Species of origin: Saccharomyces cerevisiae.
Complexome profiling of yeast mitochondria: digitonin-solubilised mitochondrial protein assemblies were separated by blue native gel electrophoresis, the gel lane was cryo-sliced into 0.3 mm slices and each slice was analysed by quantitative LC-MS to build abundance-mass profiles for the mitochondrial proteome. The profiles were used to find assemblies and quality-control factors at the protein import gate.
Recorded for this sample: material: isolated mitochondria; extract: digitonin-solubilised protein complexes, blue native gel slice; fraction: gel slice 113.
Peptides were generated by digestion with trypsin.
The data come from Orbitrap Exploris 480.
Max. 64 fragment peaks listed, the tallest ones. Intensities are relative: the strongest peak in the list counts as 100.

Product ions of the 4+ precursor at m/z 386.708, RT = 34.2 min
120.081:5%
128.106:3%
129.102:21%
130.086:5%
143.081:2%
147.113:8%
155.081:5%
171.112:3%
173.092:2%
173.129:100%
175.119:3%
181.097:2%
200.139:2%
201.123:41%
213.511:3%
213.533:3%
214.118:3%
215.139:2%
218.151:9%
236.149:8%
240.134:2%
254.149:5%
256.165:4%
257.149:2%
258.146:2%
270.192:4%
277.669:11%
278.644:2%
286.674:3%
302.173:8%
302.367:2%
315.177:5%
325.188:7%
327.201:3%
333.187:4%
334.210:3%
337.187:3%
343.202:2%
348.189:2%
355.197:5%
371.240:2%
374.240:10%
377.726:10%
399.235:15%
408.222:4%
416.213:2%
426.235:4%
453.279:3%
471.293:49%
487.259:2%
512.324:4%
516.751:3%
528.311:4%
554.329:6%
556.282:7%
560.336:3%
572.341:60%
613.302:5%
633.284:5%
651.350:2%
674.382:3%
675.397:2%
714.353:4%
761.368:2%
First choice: RLEIAAEKGDENAK
Probability: 99%
Other candidates: nothing close
Theoretical neutral mass: 1542.8002 Da; Share of listed intensity explained: 23%; Bonds covered: 6 of 13; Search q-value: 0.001; Residues whose order the peaks leave open: R1-L2, A5-K8, G9-N12
Fragment matches:
120.081:5% unassigned
128.106:3% unassigned
129.102:21% y1-H2O
130.086:5% y1-NH3
143.081:2% unassigned
147.113:8% y1
155.081:5% unassigned
171.112:3% unassigned
173.092:2% unassigned
173.129:100% unassigned
175.119:3% unassigned
181.097:2% unassigned
200.139:2% y2-H2O
201.123:41% y2-NH3
213.511:3% unassigned
213.533:3% unassigned
214.118:3% unassigned
215.139:2% unassigned
218.151:9% y2
236.149:8% unassigned
240.134:2% unassigned
254.149:5% unassigned
256.165:4% unassigned
257.149:2% unassigned
258.146:2% unassigned
270.192:4% b2
277.669:11% unassigned
278.644:2% unassigned
286.674:3% unassigned
302.173:8% unassigned
302.367:2% unassigned
315.177:5% unassigned
325.188:7% unassigned
327.201:3% unassigned
333.187:4% unassigned
334.210:3% unassigned
337.187:3% unassigned
343.202:2% unassigned
348.189:2% unassigned
355.197:5% unassigned
371.240:2% a3
374.240:10% unassigned
377.726:10% unassigned
399.235:15% b3
408.222:4% unassigned
416.213:2% unassigned
426.235:4% unassigned
453.279:3% unassigned
471.293:49% unassigned
487.259:2% unassigned
512.324:4% b4
516.751:3% y10++
528.311:4% unassigned
554.329:6% unassigned
556.282:7% unassigned
560.336:3% unassigned
572.341:60% unassigned
613.302:5% unassigned
633.284:5% y6
651.350:2% unassigned
674.382:3% unassigned
675.397:2% unassigned
714.353:4% unassigned
761.368:2% unassigned